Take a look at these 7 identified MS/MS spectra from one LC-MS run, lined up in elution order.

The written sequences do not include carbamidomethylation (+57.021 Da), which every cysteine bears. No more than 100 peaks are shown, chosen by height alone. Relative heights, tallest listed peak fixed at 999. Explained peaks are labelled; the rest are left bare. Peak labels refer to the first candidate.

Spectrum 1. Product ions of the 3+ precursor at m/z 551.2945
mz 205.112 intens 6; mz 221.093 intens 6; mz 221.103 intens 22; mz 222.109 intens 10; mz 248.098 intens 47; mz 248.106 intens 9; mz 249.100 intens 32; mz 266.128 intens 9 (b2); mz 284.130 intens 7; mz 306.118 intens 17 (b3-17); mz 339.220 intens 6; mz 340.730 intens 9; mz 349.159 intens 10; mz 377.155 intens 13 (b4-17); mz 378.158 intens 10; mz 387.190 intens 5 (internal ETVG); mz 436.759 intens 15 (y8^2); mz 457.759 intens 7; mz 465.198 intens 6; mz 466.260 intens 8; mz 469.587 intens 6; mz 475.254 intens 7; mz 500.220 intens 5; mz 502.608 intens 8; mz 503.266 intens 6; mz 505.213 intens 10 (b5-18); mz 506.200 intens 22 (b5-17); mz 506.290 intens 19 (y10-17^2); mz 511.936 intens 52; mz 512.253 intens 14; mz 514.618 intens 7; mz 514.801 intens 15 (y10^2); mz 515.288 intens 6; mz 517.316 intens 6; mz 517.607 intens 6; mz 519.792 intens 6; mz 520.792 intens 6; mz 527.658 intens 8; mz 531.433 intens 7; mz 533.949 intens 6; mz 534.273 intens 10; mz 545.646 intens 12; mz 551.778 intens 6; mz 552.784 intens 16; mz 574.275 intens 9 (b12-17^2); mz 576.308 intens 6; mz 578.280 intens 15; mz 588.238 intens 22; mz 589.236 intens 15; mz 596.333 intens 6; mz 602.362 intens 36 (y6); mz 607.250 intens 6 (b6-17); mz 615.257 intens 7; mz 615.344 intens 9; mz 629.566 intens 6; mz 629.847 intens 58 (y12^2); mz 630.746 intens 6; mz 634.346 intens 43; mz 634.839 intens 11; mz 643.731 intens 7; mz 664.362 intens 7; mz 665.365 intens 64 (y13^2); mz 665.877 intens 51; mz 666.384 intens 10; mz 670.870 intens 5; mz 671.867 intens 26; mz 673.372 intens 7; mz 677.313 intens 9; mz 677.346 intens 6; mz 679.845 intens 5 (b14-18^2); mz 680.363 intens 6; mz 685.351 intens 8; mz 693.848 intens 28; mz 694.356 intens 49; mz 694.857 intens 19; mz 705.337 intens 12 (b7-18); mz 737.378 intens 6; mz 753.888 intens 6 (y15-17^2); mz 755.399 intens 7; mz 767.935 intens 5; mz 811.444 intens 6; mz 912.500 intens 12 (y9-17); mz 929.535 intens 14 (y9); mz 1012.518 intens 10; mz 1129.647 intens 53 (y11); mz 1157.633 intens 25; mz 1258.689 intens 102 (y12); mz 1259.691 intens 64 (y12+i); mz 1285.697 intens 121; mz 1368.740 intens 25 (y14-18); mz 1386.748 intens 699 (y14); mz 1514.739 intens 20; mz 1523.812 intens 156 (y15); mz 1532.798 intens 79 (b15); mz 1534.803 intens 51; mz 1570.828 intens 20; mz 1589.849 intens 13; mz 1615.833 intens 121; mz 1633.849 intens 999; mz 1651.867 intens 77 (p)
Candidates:
#1 QHGAETVGNRGGLVRT	99%
Molecular formula: C67H114N26O23; Backbone bonds with an ion: 10 of 15; Measured neutral mass: 1650.862 Da

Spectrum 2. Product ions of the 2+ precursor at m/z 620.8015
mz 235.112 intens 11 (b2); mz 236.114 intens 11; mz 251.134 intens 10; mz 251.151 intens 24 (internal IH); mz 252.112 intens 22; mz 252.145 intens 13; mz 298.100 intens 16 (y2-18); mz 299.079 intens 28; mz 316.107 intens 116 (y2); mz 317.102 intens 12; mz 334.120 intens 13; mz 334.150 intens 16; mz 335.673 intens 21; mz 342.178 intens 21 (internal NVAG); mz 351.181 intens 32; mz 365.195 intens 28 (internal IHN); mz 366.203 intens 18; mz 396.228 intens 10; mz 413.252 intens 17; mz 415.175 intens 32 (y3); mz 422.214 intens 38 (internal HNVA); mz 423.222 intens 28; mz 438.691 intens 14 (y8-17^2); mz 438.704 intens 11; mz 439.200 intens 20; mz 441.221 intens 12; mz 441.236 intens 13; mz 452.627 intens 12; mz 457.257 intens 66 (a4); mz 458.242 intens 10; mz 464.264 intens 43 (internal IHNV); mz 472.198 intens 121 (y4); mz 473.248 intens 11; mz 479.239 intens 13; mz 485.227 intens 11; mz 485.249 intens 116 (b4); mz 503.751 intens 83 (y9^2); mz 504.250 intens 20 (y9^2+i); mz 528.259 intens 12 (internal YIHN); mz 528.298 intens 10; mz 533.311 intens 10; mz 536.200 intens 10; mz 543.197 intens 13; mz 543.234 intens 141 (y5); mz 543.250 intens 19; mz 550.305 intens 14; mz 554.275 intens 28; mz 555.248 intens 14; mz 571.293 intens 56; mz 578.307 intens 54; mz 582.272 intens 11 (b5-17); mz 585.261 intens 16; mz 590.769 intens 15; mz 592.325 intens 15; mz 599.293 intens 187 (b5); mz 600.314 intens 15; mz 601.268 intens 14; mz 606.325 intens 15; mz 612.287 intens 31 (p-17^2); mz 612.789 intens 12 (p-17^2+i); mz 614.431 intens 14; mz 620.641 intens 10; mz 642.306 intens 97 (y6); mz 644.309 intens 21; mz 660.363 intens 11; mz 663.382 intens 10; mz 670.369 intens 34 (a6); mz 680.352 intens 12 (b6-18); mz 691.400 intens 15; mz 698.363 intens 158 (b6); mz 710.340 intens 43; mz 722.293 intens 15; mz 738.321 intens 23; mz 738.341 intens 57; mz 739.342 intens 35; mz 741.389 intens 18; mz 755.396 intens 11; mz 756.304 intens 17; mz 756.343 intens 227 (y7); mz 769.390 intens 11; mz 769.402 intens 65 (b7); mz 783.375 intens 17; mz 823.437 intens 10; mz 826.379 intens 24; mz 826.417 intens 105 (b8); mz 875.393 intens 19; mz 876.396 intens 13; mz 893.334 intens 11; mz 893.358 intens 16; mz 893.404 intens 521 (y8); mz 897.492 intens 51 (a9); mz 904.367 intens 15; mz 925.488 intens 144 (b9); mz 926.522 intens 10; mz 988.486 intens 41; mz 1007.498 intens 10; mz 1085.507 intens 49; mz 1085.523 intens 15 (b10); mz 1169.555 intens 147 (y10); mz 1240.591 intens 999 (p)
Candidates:
#1 AYIHNVAGVCH	99%
Molecular formula: C54H81N17O15S; Backbone bonds with an ion: 10 of 10; Measured neutral mass: 1239.588 Da

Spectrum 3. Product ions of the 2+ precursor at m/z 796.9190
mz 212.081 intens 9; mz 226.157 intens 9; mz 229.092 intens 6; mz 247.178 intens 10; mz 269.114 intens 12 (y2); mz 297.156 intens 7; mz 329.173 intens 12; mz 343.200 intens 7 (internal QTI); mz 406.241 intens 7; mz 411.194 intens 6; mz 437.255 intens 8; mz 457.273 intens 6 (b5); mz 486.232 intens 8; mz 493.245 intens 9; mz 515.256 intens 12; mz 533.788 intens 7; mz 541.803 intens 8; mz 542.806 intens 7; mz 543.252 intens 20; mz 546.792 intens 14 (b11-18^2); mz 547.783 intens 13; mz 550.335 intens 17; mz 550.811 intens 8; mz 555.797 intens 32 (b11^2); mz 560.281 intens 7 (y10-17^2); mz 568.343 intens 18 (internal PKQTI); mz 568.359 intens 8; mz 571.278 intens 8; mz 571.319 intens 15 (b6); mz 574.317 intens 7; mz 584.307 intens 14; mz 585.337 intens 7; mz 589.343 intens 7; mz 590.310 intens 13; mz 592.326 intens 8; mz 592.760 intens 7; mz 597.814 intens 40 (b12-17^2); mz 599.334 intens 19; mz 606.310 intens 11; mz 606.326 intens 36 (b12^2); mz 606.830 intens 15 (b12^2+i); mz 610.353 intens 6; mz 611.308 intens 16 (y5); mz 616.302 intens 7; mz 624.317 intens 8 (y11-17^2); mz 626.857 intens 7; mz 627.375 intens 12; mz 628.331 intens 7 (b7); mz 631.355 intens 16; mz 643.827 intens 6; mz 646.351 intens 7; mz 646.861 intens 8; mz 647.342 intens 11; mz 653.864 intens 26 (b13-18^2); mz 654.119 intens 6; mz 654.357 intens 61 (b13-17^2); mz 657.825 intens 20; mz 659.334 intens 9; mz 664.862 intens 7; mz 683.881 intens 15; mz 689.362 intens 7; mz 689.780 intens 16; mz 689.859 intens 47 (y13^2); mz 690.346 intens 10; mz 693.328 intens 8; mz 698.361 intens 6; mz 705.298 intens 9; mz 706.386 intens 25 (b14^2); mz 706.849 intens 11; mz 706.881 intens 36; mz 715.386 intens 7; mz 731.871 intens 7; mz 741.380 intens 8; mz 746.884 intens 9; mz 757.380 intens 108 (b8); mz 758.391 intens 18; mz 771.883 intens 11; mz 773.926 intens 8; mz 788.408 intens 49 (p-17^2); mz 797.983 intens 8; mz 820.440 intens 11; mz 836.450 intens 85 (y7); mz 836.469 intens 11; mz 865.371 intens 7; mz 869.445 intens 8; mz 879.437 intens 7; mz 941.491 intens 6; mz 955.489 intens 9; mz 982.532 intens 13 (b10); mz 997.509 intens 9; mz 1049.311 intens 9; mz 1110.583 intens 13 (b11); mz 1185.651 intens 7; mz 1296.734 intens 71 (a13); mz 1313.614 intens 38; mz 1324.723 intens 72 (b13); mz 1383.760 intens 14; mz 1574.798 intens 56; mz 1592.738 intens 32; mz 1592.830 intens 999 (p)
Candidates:
#1 TIGGKNGEPKQTISY	99%
Molecular formula: C69H113N19O24; Backbone bonds with an ion: 10 of 14; Measured neutral mass: 1591.823 Da

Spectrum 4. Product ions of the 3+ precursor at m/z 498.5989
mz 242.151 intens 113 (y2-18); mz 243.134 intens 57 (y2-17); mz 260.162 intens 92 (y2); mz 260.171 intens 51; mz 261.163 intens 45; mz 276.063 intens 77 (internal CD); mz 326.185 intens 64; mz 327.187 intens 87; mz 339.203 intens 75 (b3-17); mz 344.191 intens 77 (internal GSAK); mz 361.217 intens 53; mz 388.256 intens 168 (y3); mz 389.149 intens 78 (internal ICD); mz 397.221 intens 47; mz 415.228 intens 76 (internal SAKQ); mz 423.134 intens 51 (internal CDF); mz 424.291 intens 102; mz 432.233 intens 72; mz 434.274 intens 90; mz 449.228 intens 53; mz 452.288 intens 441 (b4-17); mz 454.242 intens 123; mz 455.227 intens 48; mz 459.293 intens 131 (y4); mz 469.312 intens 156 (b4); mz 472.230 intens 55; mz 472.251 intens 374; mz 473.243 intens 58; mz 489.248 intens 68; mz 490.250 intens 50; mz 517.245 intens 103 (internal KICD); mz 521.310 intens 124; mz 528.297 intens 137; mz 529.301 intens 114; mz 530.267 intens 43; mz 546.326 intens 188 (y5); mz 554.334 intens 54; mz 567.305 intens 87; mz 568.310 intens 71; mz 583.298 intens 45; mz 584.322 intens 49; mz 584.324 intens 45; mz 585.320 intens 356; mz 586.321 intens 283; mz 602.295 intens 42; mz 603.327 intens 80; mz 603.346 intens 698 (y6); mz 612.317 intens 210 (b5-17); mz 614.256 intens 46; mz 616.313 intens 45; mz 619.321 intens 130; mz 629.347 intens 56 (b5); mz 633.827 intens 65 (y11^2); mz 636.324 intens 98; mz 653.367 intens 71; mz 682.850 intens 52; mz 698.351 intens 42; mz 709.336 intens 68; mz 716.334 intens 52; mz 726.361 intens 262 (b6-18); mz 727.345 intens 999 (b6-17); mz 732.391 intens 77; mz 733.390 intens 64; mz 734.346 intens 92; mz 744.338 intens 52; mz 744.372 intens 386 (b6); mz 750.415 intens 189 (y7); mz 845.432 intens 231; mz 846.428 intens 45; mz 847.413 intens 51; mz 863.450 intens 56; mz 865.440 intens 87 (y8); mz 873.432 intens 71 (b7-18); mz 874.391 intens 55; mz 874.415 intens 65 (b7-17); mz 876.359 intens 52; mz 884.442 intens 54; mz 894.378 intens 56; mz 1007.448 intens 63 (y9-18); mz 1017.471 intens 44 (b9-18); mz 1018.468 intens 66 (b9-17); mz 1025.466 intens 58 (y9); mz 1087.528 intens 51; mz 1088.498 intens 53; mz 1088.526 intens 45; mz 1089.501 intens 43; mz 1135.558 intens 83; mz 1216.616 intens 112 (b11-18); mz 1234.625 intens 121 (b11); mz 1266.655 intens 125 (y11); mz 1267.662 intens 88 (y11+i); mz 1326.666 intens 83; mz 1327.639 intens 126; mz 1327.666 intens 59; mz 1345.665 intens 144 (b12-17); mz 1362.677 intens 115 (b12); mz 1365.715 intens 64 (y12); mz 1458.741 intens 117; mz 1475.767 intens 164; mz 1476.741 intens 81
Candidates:
#1 QVKICDFGSAKQL	99%
Molecular formula: C65H108N18O20S; Backbone bonds with an ion: 11 of 12; Measured neutral mass: 1492.775 Da

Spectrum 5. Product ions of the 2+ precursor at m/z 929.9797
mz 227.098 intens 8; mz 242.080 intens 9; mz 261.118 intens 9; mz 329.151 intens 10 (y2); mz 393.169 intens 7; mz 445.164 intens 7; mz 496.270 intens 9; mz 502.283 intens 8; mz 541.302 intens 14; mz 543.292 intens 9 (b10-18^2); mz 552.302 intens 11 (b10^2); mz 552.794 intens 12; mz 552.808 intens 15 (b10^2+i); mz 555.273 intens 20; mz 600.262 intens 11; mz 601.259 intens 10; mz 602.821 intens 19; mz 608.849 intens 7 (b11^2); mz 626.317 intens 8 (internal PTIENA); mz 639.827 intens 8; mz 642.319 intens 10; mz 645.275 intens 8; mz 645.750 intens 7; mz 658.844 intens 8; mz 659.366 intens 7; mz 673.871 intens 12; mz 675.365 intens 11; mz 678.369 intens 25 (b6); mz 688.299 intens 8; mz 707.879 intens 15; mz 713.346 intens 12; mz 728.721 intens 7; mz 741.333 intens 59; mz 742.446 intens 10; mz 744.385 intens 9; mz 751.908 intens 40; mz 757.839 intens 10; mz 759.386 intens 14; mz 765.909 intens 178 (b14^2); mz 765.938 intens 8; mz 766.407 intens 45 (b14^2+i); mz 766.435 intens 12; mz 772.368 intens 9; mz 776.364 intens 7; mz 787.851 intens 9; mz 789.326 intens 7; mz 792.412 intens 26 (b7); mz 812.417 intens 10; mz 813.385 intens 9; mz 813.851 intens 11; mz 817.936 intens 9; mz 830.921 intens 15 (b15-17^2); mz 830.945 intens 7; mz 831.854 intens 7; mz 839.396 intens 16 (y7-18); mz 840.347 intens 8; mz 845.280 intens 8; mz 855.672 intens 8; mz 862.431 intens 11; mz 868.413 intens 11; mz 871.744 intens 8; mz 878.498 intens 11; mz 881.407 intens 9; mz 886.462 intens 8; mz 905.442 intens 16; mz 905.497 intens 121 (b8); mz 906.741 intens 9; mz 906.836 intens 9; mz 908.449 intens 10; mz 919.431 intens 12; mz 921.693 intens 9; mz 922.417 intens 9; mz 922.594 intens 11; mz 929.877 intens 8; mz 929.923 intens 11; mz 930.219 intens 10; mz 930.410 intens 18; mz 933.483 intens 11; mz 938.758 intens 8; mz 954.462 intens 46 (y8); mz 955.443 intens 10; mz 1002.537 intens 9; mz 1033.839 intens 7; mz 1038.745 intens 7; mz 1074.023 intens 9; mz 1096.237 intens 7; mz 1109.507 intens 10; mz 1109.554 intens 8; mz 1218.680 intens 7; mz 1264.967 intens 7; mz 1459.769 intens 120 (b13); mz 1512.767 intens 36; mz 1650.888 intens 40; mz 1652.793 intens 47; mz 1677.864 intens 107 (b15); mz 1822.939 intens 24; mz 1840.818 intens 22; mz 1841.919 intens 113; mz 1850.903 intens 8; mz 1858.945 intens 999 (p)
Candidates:
#1 RLAEAHNLPTIENAFY	99%
Molecular formula: C84H127N23O25; Backbone bonds with an ion: 8 of 15; Measured neutral mass: 1857.945 Da

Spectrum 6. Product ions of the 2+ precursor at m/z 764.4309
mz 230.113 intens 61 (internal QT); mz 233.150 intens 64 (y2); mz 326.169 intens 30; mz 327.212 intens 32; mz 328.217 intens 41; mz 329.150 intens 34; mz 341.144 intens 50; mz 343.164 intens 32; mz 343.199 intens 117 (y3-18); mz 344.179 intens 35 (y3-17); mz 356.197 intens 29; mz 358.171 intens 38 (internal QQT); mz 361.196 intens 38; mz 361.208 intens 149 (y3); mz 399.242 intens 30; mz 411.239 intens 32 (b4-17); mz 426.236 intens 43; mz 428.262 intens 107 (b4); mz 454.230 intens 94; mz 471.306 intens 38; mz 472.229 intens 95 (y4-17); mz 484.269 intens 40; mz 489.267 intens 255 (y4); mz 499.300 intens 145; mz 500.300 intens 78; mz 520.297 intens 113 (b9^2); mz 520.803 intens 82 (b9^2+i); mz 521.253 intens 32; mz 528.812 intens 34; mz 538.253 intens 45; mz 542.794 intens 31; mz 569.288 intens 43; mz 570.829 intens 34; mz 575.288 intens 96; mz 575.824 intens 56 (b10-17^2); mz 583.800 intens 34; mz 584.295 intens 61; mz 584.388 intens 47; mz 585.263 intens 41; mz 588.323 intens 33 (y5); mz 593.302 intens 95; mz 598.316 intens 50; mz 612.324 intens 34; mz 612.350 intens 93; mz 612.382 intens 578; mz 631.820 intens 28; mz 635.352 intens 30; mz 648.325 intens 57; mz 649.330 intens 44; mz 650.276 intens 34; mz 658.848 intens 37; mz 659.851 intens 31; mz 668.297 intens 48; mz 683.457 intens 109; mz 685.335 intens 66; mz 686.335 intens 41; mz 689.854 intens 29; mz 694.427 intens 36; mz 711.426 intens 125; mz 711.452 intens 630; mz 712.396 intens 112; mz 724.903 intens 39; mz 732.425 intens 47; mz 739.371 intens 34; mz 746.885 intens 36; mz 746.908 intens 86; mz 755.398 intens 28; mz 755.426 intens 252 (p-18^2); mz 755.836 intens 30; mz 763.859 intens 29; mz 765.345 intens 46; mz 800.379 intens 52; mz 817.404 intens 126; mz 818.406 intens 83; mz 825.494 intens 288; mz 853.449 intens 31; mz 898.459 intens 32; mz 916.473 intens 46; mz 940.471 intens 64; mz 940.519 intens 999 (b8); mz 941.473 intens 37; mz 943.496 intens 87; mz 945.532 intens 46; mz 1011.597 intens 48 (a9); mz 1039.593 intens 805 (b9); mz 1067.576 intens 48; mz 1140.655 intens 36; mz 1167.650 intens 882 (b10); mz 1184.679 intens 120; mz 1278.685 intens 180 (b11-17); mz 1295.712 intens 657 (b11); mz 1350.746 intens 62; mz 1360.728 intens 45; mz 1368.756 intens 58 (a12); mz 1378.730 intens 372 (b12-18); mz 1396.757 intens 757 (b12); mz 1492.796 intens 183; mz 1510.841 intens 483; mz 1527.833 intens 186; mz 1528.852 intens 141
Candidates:
#1 RVTALVNWVQQTL	90%
Molecular formula: C69H114N20O19; Backbone bonds with an ion: 6 of 12; Taxon: Bos taurus; Measured neutral mass: 1526.847 Da

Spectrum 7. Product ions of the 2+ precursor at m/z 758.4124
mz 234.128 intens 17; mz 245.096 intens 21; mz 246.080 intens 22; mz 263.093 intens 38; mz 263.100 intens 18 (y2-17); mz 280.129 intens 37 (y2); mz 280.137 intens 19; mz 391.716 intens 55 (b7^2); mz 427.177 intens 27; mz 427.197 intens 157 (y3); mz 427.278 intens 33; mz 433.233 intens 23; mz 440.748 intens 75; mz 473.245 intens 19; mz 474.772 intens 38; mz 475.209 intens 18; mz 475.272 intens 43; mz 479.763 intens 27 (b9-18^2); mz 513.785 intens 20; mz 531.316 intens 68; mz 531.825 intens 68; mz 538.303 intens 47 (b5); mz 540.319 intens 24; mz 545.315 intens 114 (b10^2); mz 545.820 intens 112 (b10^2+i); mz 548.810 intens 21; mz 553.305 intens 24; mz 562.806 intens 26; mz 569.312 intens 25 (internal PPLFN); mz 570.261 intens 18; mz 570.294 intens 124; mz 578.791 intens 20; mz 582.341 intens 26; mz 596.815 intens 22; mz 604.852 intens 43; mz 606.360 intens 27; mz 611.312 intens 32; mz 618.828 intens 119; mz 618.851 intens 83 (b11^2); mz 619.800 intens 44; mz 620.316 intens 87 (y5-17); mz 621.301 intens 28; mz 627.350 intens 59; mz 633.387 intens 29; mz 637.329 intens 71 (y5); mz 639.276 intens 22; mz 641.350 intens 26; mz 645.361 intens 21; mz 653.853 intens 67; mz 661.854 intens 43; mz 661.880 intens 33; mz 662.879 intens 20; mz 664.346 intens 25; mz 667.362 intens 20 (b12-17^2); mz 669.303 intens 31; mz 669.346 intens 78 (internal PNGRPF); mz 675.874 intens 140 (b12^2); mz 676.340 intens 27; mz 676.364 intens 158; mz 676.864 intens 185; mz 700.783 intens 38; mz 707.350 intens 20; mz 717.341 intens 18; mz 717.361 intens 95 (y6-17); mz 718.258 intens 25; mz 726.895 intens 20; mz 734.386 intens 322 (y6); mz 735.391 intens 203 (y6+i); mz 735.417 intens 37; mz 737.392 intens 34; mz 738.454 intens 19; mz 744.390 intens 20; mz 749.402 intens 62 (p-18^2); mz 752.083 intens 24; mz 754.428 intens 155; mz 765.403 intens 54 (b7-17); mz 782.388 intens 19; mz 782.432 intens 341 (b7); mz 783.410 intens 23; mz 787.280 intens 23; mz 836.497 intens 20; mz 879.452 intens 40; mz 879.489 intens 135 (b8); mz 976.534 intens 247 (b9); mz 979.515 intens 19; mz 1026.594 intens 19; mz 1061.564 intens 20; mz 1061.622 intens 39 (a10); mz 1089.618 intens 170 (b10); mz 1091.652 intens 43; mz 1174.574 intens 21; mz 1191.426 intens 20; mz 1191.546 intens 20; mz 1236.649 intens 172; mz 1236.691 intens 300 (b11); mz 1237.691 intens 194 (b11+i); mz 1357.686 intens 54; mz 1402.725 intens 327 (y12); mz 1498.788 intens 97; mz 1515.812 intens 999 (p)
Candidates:
#1 LPNGRPFPPLFNF	99%
Molecular formula: C75H106N18O16; Backbone bonds with an ion: 8 of 12; Measured neutral mass: 1514.810 Da

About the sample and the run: Taxon: Arabidopsis thaliana. The study maps in vitro phosphorylation sites of the Arabidopsis phosphatase BSU1 (Kelch domain, phosphatase domain and full-length protein) expressed in baculovirus-infected insect cells. The proteins were analysed alone (control) or after incubation with the GSK3 kinase BIN2 expressed in E. coli, with ATP and MgCl2. Peptides were produced with chymotrypsin as the protease.